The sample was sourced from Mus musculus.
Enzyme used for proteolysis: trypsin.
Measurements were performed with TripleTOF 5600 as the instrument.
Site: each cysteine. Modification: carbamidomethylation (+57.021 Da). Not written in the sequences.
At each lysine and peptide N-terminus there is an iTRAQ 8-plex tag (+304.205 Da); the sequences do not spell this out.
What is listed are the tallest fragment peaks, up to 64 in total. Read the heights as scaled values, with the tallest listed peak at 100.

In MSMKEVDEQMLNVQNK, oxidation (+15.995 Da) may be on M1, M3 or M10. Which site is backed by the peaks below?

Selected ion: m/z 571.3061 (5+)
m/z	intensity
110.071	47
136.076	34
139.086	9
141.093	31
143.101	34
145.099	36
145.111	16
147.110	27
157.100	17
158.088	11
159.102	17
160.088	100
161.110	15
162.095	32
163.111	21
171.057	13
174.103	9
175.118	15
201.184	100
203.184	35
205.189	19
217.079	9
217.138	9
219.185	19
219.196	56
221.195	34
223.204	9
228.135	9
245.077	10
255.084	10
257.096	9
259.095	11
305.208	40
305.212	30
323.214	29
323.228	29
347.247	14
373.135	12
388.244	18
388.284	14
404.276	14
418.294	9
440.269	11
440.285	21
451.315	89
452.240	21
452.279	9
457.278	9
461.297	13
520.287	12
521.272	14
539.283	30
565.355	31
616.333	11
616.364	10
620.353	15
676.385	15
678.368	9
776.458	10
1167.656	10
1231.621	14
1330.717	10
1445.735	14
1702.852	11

The evidence from b1 at 452.240 and b2 at 539.283 fits M1 and not M3. M1 fits b1 at 452.240, b2 at 539.283 and b7 at 1445.735; the alternative, M10, fails to. M1 bears the modification, and the peptide is M(ox)SMKEVDEQMLNVQNK.

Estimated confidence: 95%
Runners-up: MSM(ox)KEVDEQMLNVQNK - 5%
Assigned peaks (best match): y1 at 451.315 | y2 at 565.355 | b1 at 452.240 | b2 at 539.283 | b5^2+ at 616.333 | b6 at 1330.717 | b7 at 1445.735 | b9 at 1702.852 | y3-NH3 at 676.385 | b2-H2O at 521.272 | b5-CH4SO at 1167.656 | intact tag at 305.208